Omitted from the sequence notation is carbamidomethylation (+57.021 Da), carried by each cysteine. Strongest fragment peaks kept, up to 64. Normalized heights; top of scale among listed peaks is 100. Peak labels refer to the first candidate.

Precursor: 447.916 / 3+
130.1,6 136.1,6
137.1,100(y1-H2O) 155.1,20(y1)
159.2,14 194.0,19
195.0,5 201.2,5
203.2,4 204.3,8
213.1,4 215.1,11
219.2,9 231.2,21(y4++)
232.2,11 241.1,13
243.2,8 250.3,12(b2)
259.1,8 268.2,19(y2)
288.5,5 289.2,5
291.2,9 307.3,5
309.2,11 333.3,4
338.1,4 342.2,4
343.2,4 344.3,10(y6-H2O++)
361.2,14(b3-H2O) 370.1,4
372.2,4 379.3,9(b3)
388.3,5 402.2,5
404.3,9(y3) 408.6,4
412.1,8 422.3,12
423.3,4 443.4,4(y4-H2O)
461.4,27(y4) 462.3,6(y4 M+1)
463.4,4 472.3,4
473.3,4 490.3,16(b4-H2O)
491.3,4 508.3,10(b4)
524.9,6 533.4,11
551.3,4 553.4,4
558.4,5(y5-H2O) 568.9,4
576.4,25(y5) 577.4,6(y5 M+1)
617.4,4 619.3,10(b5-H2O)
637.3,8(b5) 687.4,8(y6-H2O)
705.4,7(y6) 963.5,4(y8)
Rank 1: K(+8.01)LEEEEDGK(+8.01)LK(+8.01) [near certain, 99%]
Modified residues: a heavy SILAC label on K1, a heavy SILAC label on K9 and a heavy SILAC label on K11; Explained intensity: 56%; Species: Homo sapiens

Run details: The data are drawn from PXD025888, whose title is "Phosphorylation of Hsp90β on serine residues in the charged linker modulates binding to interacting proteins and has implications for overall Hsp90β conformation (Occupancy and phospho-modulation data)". Derived from Homo sapiens. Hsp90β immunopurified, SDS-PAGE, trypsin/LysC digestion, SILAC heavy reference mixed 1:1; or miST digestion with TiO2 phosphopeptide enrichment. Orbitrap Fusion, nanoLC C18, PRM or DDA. The spectra were recorded on Orbitrap Fusion. Low-resolution MS/MS; allow 0.5 m/z on fragment masses.